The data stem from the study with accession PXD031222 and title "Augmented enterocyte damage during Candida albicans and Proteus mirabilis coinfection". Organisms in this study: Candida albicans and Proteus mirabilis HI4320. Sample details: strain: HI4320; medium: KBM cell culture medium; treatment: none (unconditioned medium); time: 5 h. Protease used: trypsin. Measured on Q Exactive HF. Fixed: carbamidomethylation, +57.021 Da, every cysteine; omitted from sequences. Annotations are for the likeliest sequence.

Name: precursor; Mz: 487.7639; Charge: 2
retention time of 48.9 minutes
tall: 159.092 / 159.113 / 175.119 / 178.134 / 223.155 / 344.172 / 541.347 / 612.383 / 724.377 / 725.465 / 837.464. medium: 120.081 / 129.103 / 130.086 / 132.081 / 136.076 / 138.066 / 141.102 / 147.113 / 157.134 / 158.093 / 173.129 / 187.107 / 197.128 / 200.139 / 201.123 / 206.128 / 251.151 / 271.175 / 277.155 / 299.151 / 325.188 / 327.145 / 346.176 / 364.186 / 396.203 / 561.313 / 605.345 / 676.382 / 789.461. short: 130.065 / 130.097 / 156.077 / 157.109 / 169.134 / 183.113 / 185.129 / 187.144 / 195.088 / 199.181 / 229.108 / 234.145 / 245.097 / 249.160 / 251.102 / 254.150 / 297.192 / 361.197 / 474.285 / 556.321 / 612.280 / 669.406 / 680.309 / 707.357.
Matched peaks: 175.119 (y1); 361.197 (y2); 474.285 (y3); 561.313 (y4); 724.377 (y5); 837.464 (y6); 251.151 (b2); 157.109 (y1-18); 158.093 (y1-17); 344.172 (y2-17); 707.357 (y5-17); 396.203 (b3-18); 223.155 (a2); 173.129 (internal-SI-28); 183.113 (internal-SI-18); 201.123 (internal-SI); 249.160 (internal-IY-28); 251.102 (internal-YS); 277.155 (internal-IY); 346.176 (internal-IYS-18); 364.186 (internal-IYS); 136.076 (immonium Y); 159.092 (immonium W)
Candidate peptides:
* HIYSIWR 99%
PTMs: none | Formula: C47H67N13O10 | Calculated monoisotopic mass: 973.5134 Da | Mass error: -0.1 ppm | Bond coverage: 6 of 6 | From protein: GTP pyrophosphokinase (relA, B4EUF3) | Taxon: Proteus mirabilis | Neutral mass: 973.513 Da